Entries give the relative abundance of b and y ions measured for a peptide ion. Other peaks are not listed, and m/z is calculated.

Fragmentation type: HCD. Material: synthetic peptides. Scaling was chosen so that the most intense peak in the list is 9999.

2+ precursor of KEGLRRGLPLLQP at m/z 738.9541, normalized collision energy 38
m=116.0706 i=9999 y1
m=244.1292 i=1463 y2
m=258.1448 i=1450 b2
m=504.3091 i=2303 b9++
m=560.8511 i=5139 b10++
m=610.3853 i=4501 y11++
m=617.3931 i=7346 b11++
m=681.4224 i=7583 b12++
m=893.5567 i=4600 y8

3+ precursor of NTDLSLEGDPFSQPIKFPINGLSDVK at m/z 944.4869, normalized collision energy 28
m=147.1128 i=405 y1
m=216.0979 i=9999 b2
m=246.1812 i=2163 y2
m=331.1248 i=7734 b3
m=361.2082 i=263 y3
m=444.2089 i=3391 b4
m=448.2402 i=779 y4
m=471.7664 i=123 y9++
m=531.2409 i=2292 b5
m=545.3006 i=144 y10++
m=561.3243 i=162 y5
m=609.3481 i=275 y11++
m=618.3457 i=553 y6
m=644.3250 i=740 b6
m=714.4165 i=1369 y13++
m=732.3887 i=606 y7
m=773.3676 i=830 b7
m=778.4457 i=170 y14++
m=821.9618 i=762 y15++
m=830.3890 i=129 b8
m=895.4960 i=405 y16++
m=942.5255 i=2654 y9
m=944.0223 i=9706 y17++
m=1001.5358 i=1220 y18++
m=1030.0466 i=7675 y19++
m=1089.5939 i=1348 y10
m=1094.5679 i=6655 y20++
m=1151.1099 i=4511 y21++
m=1194.6259 i=8285 y22++
m=1217.6888 i=591 y11
m=1251.1680 i=1869 y23++
m=1308.6814 i=2279 y24++
m=1427.8257 i=1755 y13
m=1555.8843 i=122 y14
m=1642.9163 i=176 y15

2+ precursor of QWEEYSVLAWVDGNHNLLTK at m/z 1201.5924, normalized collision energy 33
m=147.1128 i=511 y1
m=248.1605 i=1711 y2
m=315.1452 i=3347 b2
m=361.2445 i=1485 y3
m=444.1878 i=3584 b3
m=474.3286 i=1302 y4
m=573.2303 i=3086 b4
m=588.3715 i=2673 y5
m=648.8384 i=242 y11++
m=725.4304 i=3291 y6
m=736.2937 i=1586 b5
m=823.3257 i=2082 b6
m=839.4734 i=842 y7
m=896.4948 i=9062 y8
m=922.3941 i=859 b7
m=1011.5218 i=7070 y9
m=1106.5153 i=1393 b9
m=1110.5902 i=7201 y10
m=1296.6696 i=9999 y11
m=1367.7067 i=7983 y12
m=1480.7906 i=5834 y13
m=1579.8591 i=1230 y14
m=1666.8911 i=1371 y15

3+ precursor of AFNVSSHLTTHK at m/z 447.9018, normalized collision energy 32
m=147.1128 i=2367 y1
m=219.1128 i=4782 b2
m=284.1717 i=2010 y2
m=333.1557 i=1268 b3
m=368.7086 i=2418 y6++
m=385.2194 i=1587 y3
m=412.2247 i=1722 y7++
m=428.7192 i=208 b8++
m=432.2242 i=323 b4
m=455.7407 i=6689 y8++
m=479.2431 i=162 b9++
m=486.2671 i=3830 y4
m=505.2749 i=5156 y9++
m=562.2964 i=7558 y10++
m=599.3511 i=3625 y5
m=635.8306 i=1732 y11++
m=736.4100 i=2561 y6
m=823.4421 i=2798 y7
m=910.4741 i=9999 y8
m=1009.5425 i=679 y9

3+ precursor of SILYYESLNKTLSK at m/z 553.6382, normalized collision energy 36
m=147.1128 i=2204 y1
m=201.1234 i=9999 b2
m=234.1448 i=4514 y2
m=314.2074 i=1036 b3
m=347.2289 i=1389 y3
m=445.7689 i=1363 y8++
m=448.2766 i=3088 y4
m=510.2902 i=1207 y9++
m=576.3715 i=1976 y5
m=591.8219 i=4602 y10++
m=673.3535 i=3176 y11++
m=690.4145 i=3379 y6
m=729.8956 i=860 y12++
m=786.4376 i=751 y13++
m=803.4985 i=1994 y7
m=890.5306 i=7060 y8
m=1019.5732 i=5634 y9
m=1182.6365 i=4189 y10
m=1345.6998 i=365 y11

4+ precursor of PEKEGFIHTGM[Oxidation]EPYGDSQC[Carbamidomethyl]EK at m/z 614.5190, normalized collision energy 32
m=147.1128 i=1827 y1
m=227.1026 i=2374 b2
m=271.1345 i=153 b5++
m=276.1554 i=403 y2
m=326.1420 i=286 y5++
m=355.1976 i=412 b3
m=366.1856 i=882 b10+++
m=401.2107 i=200 b7++
m=415.1974 i=2058 b11+++
m=436.1860 i=2406 y3
m=458.2116 i=2612 b12+++
m=469.7402 i=626 b8++
m=484.2402 i=662 b4
m=490.5625 i=2038 b13+++
m=520.2640 i=432 b9++
m=541.2617 i=473 b5
m=542.2242 i=1081 y9++
m=548.7747 i=1261 b10++
m=564.2446 i=768 y4
m=622.2924 i=4013 b11++
m=651.2767 i=3198 y5
m=686.8137 i=9999 b12++
m=688.3301 i=1074 b6
m=735.3401 i=1174 b13++
m=766.3036 i=1589 y6
m=801.4141 i=660 b7
m=816.8718 i=320 b14++
m=823.3251 i=7675 y7
m=938.4730 i=321 b8
m=986.3884 i=1553 y8
m=1083.4412 i=437 y9

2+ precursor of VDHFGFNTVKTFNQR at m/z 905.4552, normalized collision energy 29
m=175.1190 i=528 y1
m=303.1775 i=479 y2
m=352.1616 i=6699 b3
m=417.2205 i=653 y3
m=499.2299 i=2320 b4
m=556.2514 i=1376 b5
m=564.2889 i=623 y4
m=665.3365 i=3073 y5
m=703.3198 i=1612 b6
m=729.8781 i=1660 y12++
m=793.4315 i=2217 y6
m=798.4075 i=9999 y13++
m=817.3628 i=514 b7
m=855.9210 i=1487 y14++
m=892.4999 i=1280 y7
m=918.4105 i=628 b8
m=993.5476 i=1692 y8
m=1017.4789 i=460 b9
m=1107.5906 i=2397 y9
m=1254.6589 i=1456 y10
m=1311.6804 i=5068 y11
m=1458.7488 i=1748 y12

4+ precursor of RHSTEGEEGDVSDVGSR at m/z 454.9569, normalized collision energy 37
m=175.1190 i=3144 y1
m=209.6241 i=253 y4++
m=241.6271 i=223 b4++
m=262.1510 i=847 y2
m=294.1673 i=2705 b2
m=306.1484 i=794 b5++
m=319.1725 i=9618 y3
m=334.6592 i=1444 b6++
m=381.1993 i=1079 b3
m=399.1805 i=2946 b7++
m=418.2408 i=9999 y4
m=463.7018 i=2793 b8++
m=482.2470 i=1405 b4
m=492.2125 i=1072 b9++
m=533.2678 i=4648 y5
m=549.7260 i=3237 b10++
m=611.2896 i=4523 b5
m=620.2998 i=6479 y6
m=668.3110 i=3091 b6
m=719.3682 i=409 y7
m=797.3536 i=4609 b7
m=926.3962 i=710 b8
m=983.4177 i=621 b9
m=1098.4447 i=3427 b10

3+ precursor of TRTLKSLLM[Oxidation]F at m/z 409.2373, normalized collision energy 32
m=166.0863 i=9999 y1
m=258.1561 i=1532 b2
m=313.1216 i=646 y2
m=344.2110 i=1589 b6++
m=359.2037 i=3559 b3
m=400.7531 i=5527 b7++
m=457.2951 i=3108 b8++
m=472.2878 i=6952 b4
m=600.3828 i=5566 b5
m=687.4148 i=1218 b6
m=800.4988 i=1898 b7

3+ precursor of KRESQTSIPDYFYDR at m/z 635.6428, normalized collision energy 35
m=175.1190 i=2863 y1
m=251.1426 i=135 b4++
m=285.2033 i=192 b2
m=290.1459 i=298 y2
m=315.1719 i=134 b5++
m=365.6957 i=320 b6++
m=409.2118 i=1405 b7++
m=414.2459 i=66 b3
m=453.2092 i=1267 y3
m=465.7538 i=212 b8++
m=488.2140 i=2888 y7++
m=501.2780 i=211 b4
m=571.7936 i=58 b10++
m=600.2776 i=1961 y4
m=629.3365 i=674 b5
m=653.3253 i=64 b11++
m=730.3842 i=331 b6
m=763.3409 i=6220 y5
m=817.4163 i=2092 b7
m=878.3679 i=3462 y6
m=930.5003 i=1587 b8
m=975.4207 i=9999 y7
m=1088.5048 i=292 y8
m=1142.5801 i=175 b10
m=1175.5367 i=172 y9

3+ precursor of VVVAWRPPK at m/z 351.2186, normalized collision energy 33
m=147.1128 i=445 y1
m=171.1128 i=883 y3++
m=199.1441 i=2135 b2
m=244.1656 i=1102 y2
m=298.2125 i=60 b3
m=341.2183 i=3064 y3
m=377.7216 i=1045 y6++
m=427.2558 i=312 y7++
m=497.3195 i=1849 y4
m=683.3987 i=5976 y5
m=754.4359 i=9999 y6
m=853.5043 i=1023 y7

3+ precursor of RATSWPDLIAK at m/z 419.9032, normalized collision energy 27
m=147.1128 i=3698 y1
m=218.1499 i=1162 y2
m=301.6559 i=723 b5++
m=328.7025 i=7900 y6++
m=331.2340 i=698 y3
m=416.2252 i=9999 b4
m=444.3181 i=1792 y4
m=515.7820 i=272 y9++
m=520.7798 i=862 b9++
m=556.2984 i=361 b10++
m=559.3450 i=2644 y5
m=602.3045 i=4816 b5
m=656.3978 i=9560 y6
m=814.3842 i=236 b7

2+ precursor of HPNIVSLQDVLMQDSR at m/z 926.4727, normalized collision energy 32
m=175.1190 i=2256 y1
m=235.1190 i=9999 b2
m=262.1510 i=7387 y2
m=377.1779 i=690 y3
m=505.2365 i=995 y4
m=636.2770 i=915 y5
m=749.3610 i=1334 y6
m=848.4294 i=3735 y7
m=857.9432 i=1543 y15++
m=963.4564 i=1571 y8
m=1091.5150 i=2387 y9
m=1204.5990 i=2246 y10
m=1291.6311 i=7289 y11
m=1390.6995 i=6244 y12
m=1503.7836 i=4592 y13
m=1617.8265 i=5839 y14
m=1714.8793 i=3027 y15